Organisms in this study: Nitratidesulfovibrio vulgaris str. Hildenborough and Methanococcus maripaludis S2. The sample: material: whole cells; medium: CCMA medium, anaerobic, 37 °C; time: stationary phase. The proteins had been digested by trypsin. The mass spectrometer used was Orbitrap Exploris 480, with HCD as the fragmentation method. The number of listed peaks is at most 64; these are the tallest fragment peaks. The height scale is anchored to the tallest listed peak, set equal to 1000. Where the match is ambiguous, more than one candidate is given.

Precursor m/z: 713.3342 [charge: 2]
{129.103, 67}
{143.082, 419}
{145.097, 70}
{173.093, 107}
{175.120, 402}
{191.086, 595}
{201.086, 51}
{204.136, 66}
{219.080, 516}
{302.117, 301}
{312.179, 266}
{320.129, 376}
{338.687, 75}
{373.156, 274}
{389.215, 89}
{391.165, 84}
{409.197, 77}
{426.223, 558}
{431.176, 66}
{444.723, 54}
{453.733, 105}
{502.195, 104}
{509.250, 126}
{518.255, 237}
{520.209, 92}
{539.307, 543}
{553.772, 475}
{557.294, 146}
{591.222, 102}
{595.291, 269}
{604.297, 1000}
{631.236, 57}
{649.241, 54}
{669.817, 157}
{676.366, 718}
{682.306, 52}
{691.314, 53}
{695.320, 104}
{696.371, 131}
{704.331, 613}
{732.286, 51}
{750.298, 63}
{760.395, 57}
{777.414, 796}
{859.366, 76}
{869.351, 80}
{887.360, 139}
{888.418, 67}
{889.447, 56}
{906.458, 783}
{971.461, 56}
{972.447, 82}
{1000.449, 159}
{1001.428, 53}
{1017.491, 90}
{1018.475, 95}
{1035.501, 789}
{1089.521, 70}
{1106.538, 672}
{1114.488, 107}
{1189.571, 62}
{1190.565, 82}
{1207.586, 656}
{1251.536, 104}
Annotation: 175.12 (y(1) +R), 312.18 (y(2) +H), 426.22 (y(3) +N), 539.31 (y(4) +L), 676.37 (y(5) +H), 777.41 (y(6) +T), 389.22 (y(6)++), 906.46 (y(7) +E), 453.73 (y(7)++), 1035.50 (y(8) +E), 518.26 (y(8)++), 1106.54 (y(9) +A), 553.77 (y(9)++), 1207.59 (y(10) +T), 604.30 (y(10)++), 669.82 (y(11)++ +M), 219.08 (b(2) +SM), 320.13 (b(3) +T), 391.17 (b(4) +A), 520.21 (b(5) +E), 750.30 (b(7) +ET), 887.36 (b(8) +H), 1000.45 (b(9) +L), 1114.49 (b(10) +N), 1251.54 (b(11) +H), 409.20 (y(3)-NH3), 760.40 (y(6)-NH3), 444.72 (y(7)-H2O++), 1017.49 (y(8)-H2O), 1018.48 (y(8)-NH3), 509.25 (y(8)-H2O++), 1089.52 (y(9)-NH3), 1189.57 (y(10)-H2O), 1190.57 (y(10)-NH3), 595.29 (y(10)-H2O++), 302.12 (b(3)-H2O), 373.16 (b(4)-H2O), 502.20 (b(5)-H2O), 631.24 (b(6)-H2O), 732.29 (b(7)-H2O), 869.35 (b(8)-H2O), 191.09 (a(2)), 859.37 (a(8)), 972.45 (a(9)), 704.33 (parent-H2O++), 145.10 (internal TA-CO), 173.09 (internal TA), 201.09 (internal AE), 431.18 (internal TAEE)
Candidate peptides:
* SMTAEETHLNHR, probability 99%
Mods: none; Elemental formula: C57H92N20O21S; Monoisotopic mass: 1424.6467 Da; Error: +5.0 ppm; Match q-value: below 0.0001; Protein match: Iron-sulfur cluster-binding protein (DVU_3033, Q726S3); Position in protein: 113-124; Protein's organism: Nitratidesulfovibrio vulgaris; Precursor neutral mass: 1424.654 Da